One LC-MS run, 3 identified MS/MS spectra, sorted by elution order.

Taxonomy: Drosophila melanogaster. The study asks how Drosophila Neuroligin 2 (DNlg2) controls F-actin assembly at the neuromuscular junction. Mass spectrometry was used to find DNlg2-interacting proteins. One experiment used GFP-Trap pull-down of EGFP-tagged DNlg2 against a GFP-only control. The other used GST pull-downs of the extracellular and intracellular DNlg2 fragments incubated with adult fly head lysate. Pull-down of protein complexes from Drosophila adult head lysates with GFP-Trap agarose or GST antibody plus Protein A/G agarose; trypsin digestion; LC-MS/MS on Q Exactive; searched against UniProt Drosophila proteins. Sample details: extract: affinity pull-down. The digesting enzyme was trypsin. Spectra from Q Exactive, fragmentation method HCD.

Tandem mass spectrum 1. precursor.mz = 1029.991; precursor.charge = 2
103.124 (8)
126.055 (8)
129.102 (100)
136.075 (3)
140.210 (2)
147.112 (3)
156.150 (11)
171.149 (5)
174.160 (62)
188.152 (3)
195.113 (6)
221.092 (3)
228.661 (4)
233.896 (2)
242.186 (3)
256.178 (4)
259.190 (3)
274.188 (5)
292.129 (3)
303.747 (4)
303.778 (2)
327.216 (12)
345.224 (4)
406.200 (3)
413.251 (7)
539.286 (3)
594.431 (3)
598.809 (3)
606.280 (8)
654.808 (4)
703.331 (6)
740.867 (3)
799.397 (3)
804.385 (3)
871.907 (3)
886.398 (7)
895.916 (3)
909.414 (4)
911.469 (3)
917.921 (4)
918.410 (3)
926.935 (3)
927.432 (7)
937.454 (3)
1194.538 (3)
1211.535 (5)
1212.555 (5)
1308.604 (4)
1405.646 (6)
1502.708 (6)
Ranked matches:
* GYAAPPPPPPPMPSSNYYR (confidence 90%)
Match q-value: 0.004; Organism: Drosophila melanogaster; Neutral mass: 2057.967 Da; Order not fixed by the main ion series: G1-Y2, A4-P6, P10-M12, P13-R19
Labelled peaks: 136.075 Imm-Y, 221.092 b2, 292.129 b3, 606.280 y10++, 654.808 y11++, 703.331 y12++, 886.398 y7, 1308.604 y11, 1405.646 y12, 1502.708 y13

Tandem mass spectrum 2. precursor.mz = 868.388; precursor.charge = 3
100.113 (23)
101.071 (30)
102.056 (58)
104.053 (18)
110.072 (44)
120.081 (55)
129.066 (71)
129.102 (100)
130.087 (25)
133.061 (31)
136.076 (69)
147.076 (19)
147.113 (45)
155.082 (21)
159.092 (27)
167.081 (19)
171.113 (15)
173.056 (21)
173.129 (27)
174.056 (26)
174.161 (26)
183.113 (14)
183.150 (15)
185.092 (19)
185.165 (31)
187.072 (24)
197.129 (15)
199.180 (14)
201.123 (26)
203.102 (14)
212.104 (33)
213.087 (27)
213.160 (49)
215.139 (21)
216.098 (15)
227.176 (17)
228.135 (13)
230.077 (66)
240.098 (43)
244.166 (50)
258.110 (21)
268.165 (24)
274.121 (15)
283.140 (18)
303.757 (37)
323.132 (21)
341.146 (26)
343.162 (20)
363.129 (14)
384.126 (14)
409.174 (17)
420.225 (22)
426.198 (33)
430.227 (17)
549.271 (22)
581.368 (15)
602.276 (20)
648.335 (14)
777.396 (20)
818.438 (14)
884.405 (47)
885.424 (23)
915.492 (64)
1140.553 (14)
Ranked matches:
* DNLTLWTSDMQAEVDPNAGDGEPK (confidence 90%)
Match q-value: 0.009; Organism: Drosophila melanogaster; Neutral mass: 2602.142 Da; Order not fixed by the main ion series: D1-N2, T4-D15, P16-A18, G19-D20, G21-E22
Labelled peaks: 101.071 Imm-Q, 102.056 Imm-E, 104.053 Imm-M, 129.102 y1-H2O, 130.087 y1-NH3, 147.113 y1, 159.092 Imm-W, 230.077 b2, 244.166 y2, 283.140 internal PNA, 343.162 b3, 426.198 b4-H2O, 430.227 y4, 602.276 y6, 884.405 y9

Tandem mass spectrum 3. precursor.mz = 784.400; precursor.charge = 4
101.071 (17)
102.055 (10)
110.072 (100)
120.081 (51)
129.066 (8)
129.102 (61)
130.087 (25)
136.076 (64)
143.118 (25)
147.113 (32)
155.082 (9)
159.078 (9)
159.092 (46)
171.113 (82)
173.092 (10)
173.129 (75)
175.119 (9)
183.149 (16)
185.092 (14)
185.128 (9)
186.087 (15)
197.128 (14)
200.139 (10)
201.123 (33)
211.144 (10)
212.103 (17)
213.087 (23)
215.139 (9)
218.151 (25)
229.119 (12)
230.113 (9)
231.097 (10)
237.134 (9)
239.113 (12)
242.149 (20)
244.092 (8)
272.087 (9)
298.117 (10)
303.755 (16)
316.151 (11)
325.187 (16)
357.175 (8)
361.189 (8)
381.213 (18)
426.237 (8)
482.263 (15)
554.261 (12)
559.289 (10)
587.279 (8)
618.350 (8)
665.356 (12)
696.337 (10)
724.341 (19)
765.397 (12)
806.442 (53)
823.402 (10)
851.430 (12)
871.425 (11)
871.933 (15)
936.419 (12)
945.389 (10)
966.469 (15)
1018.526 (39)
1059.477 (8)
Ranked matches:
* LGATESSVVHTTPLPDFGGLHPDPNLTYAK (confidence 90%)
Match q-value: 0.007; Organism: Drosophila melanogaster; Neutral mass: 3133.571 Da; Order not fixed by the main ion series: L1-G2, T4-L14, P15-D16, F17-H21, P22-D23, P24-L26
Labelled peaks: 101.071 internal GA-CO, 102.055 Imm-E, 110.072 Imm-H, 120.081 Imm-F, 129.066 internal GA, 129.102 y1-H2O, 130.087 y1-NH3, 136.076 Imm-Y, 143.118 a2, 147.113 y1, 155.082 internal AT-H2O, 171.113 b2, 173.092 internal AT, 183.149 internal PL-CO, 185.092 internal PD-CO, 197.128 internal LT-H2O, 200.139 y2-H2O, 201.123 y2-NH3, 211.144 internal PL, 212.103 internal PN, 213.087 internal PD, 215.139 internal LT, 218.151 y2, 230.113 internal GAT, 231.097 internal TE, 237.134 internal VH, 239.113 internal HT, 242.149 b3, 325.187 b4-H2O, 381.213 y3, 426.237 internal PNLT, 482.263 y4, 587.279 internal PDFGGL, 765.397 y14++, 806.442 y7, 871.425 y16++, 871.933 y16++ isotope, 1018.526 y9